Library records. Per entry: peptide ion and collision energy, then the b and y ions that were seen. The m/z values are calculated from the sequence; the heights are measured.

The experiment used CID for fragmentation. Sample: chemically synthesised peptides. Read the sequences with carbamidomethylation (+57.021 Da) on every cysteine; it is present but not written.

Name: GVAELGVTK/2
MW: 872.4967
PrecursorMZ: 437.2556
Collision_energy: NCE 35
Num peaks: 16
147.113 3 y1
157.097 25 b2
228.134 7 b3
248.160 9 y2
323.692 1 y6²⁺
347.229 4 y3
357.177 11 b4
359.211 14 y7²⁺
404.250 18 y4
470.261 13 b5
517.334 17 y5
527.282 3 b6
626.351 7 b7
646.377 20 y6
717.414 100 y7
727.398 6 b8

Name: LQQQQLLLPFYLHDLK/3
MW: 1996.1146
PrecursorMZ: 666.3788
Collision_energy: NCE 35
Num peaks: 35
242.150 11 b2
256.645 1 y4²⁺
260.197 6 y2
370.208 6 b3
375.224 2 y3
394.719 1 y6²⁺
468.253 1 y7²⁺
498.267 1 b4
512.283 3 y4
516.779 27 y8²⁺
573.321 13 y9²⁺
625.367 2 y5
626.326 5 b5
629.863 6 y10²⁺
686.405 4 y11²⁺
739.410 12 b6
750.435 7 y12²⁺
788.430 4 y6
811.956 2 b13²⁺
814.464 14 y13²⁺
852.494 18 b7
878.493 100 y14²⁺
926.012 2 b15²⁺
935.499 5 y7
942.523 1 y15²⁺
965.578 12 b8
1032.551 41 y8
1062.631 1 b9
1145.635 5 y9
1209.699 1 b10
1258.719 1 y10
1371.803 1 y11
1372.762 1 b11
1485.846 1 b12
1499.862 1 y12

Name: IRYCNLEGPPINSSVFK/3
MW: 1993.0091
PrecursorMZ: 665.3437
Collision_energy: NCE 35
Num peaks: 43
217.132 1 b3²⁺
270.192 2 b2
284.160 1 y5²⁺
294.181 3 y2
297.147 1 b4²⁺
341.182 1 y6²⁺
354.168 1 b5²⁺
393.250 1 y3
397.724 2 y7²⁺
410.710 10 b6²⁺
433.256 1 b3
446.250 2 y8²⁺
475.232 22 b7²⁺
480.282 2 y4
494.777 100 y9²⁺
503.742 18 b8²⁺
523.287 43 y10²⁺
552.269 12 b9²⁺
567.314 3 y5
587.809 8 y11²⁺
593.286 3 b4
644.351 5 y12²⁺
657.337 7 b11²⁺
681.357 6 y6
701.372 1 y13²⁺
707.329 6 b5
714.359 3 b12²⁺
757.875 1 b13²⁺
781.388 1 y14²⁺
794.441 2 y7
801.391 1 b14²⁺
820.413 9 b6
850.925 4 b15²⁺
862.919 3 y15²⁺
891.493 27 y8
924.459 4 b16²⁺
949.456 36 b7
988.546 21 y9
1006.477 33 b8
1045.568 24 y10
1103.530 1 b9
1174.610 6 y11
1200.583 1 b10

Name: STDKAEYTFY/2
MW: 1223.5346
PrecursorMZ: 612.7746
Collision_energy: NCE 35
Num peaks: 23
182.081 16 y1
189.087 1 b2
304.114 1 b3
316.648 1 b6²⁺
329.150 45 y2
430.197 22 y3
432.209 14 b4
448.703 6 b8²⁺
461.221 1 y7²⁺
503.246 6 b5
518.735 1 y8²⁺
522.238 38 b9²⁺
569.259 1 y9²⁺
593.261 41 y4
632.289 47 b6
722.303 6 y5
793.340 3 y6
795.352 48 b7
896.400 65 b8
921.435 2 y7
1036.462 10 y8
1043.468 100 b9
1137.510 1 y9

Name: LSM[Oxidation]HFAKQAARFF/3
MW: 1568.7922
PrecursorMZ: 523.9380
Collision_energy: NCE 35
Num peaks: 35
166.086 10 y1
201.123 2 b2
235.132 7 y3²⁺
243.112 2 b4²⁺
270.650 1 y4²⁺
306.169 1 y5²⁺
313.155 3 y2
348.159 1 b3
352.165 1 b6²⁺
370.198 3 y6²⁺
416.213 5 b7²⁺
434.245 8 y7²⁺
469.256 20 y3
469.764 6 y8²⁺
480.242 14 b8²⁺
485.218 3 b4
515.761 9 b9²⁺
540.293 13 y4
543.298 7 y9²⁺
551.279 1 b10²⁺
611.330 38 y5
611.828 38 y10²⁺
629.330 2 b11²⁺
632.286 4 b5
685.345 12 y11²⁺
702.864 75 b12²⁺
703.323 100 b6
728.861 33 y12²⁺
739.389 15 y6
831.418 9 b7
867.484 1 y7
938.521 1 y8
959.477 1 b8
1085.589 1 y9
1222.648 1 y10

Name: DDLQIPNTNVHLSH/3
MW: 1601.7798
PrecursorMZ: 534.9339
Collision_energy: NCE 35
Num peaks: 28
156.077 3 y1
178.600 1 y3²⁺
243.109 2 y2
296.664 1 y5²⁺
353.685 2 y6²⁺
461.230 3 y8²⁺
472.204 28 b4
493.252 6 y4
566.299 100 y10²⁺
585.288 55 b5
592.320 3 y5
624.304 2 b11²⁺
630.328 41 y11²⁺
680.846 1 b12²⁺
682.341 1 b6
686.870 16 y12²⁺
706.363 2 y6
724.362 2 b13²⁺
744.384 1 y13²⁺
796.384 1 b7
807.411 2 y7
897.431 1 b8
921.454 1 y8
1011.474 1 b9
1018.506 5 y9
1110.543 1 b10
1131.591 1 y10
1360.686 1 b12

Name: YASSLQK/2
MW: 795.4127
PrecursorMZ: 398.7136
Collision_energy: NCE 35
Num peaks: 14
147.113 3 y1
235.108 39 b2
238.147 1 y4²⁺
275.171 1 y2
281.663 1 y5²⁺
317.182 1 y6²⁺
322.140 3 b3
388.255 2 y3
409.172 2 b4
475.287 5 y4
522.256 1 b5
562.320 100 y5
633.357 13 y6
650.314 3 b6

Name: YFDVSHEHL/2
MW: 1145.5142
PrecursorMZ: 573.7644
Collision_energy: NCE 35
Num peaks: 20
268.135 1 y4²⁺
269.161 7 y2
311.139 24 b2
361.185 2 y6²⁺
375.166 1 b6²⁺
398.203 6 y3
418.698 22 y7²⁺
426.166 46 b3
492.233 31 y8²⁺
508.217 46 b8²⁺
525.234 6 b4
535.262 16 y4
612.266 3 b5
622.294 57 y5
721.363 33 y6
749.325 5 b6
836.390 100 y7
878.368 6 b7
983.458 7 y8
1015.427 5 b8

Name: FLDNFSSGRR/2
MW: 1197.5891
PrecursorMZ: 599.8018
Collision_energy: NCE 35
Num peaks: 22
175.119 5 y1
261.160 4 b2
331.220 2 y2
355.191 5 y6²⁺
376.187 3 b3
388.242 2 y3
412.212 100 y7²⁺
469.726 8 y8²⁺
475.274 4 y4
490.230 5 b4
512.746 4 b9²⁺
526.268 8 y9²⁺
562.306 11 y5
637.298 4 b5
709.374 2 y6
724.330 4 b6
811.362 3 b7
823.417 2 y7
868.384 3 b8
938.444 4 y8
1024.485 9 b9
1051.528 5 y9

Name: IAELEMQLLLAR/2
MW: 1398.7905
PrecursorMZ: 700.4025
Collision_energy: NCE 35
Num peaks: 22
246.156 33 y2
314.171 19 b3
357.237 2 y6²⁺
359.240 69 y3
427.255 5 b4
472.324 55 y4
487.279 4 y8²⁺
556.298 18 b5
585.408 42 y5
608.342 100 y10²⁺
687.338 24 b6
713.467 24 y6
815.397 32 b7
844.507 43 y7
928.481 91 b8
973.550 36 y8
1041.565 84 b9
1086.634 18 y9
1154.649 37 b10
1215.677 7 y10
1225.686 18 b11
1286.714 1 y11

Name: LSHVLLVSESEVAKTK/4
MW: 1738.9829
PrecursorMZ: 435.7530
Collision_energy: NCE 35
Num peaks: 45
147.113 1 y1
201.123 1 b2
219.129 1 b4²⁺
224.150 1 y4²⁺
248.160 1 y2
273.684 2 y5²⁺
275.671 3 b5²⁺
326.842 28 y9³⁺
332.213 6 b6²⁺
338.182 2 b3
338.205 2 y6²⁺
359.864 31 y10³⁺
376.255 1 y3
381.721 36 y7²⁺
381.747 36 b7²⁺
397.559 5 y11³⁺
425.263 4 b8²⁺
437.251 1 b4
446.243 10 y8²⁺
447.293 5 y4
468.277 1 y13³⁺
489.759 100 y9²⁺
489.785 100 b9²⁺
498.284 1 b14³⁺
513.963 3 y14³⁺
531.966 1 b15³⁺
533.301 1 b10²⁺
539.293 60 y10²⁺
546.361 5 y5
550.335 15 b5
595.835 17 y11²⁺
597.822 1 b11²⁺
647.356 1 b12²⁺
652.377 1 y12²⁺
663.419 25 b6
675.404 1 y6
682.875 1 b13²⁺
746.922 1 b14²⁺
762.436 7 y7
762.487 7 b7
770.441 1 y14²⁺
849.519 1 b8
891.478 1 y8
978.510 1 y9
978.562 1 b9

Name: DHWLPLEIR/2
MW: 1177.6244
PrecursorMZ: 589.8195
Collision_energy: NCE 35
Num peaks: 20
175.119 1 y1
253.093 45 b2
288.203 21 y2
314.195 1 y5²⁺
325.158 1 b5²⁺
417.246 3 y3
439.172 55 b3
446.222 1 b7²⁺
463.777 1 y7²⁺
530.330 2 y4
532.306 17 y8²⁺
552.257 37 b4
627.382 100 y5
649.309 1 b5
740.466 62 y6
762.393 3 b6
891.436 11 b7
926.546 79 y7
1004.520 2 b8
1063.605 1 y8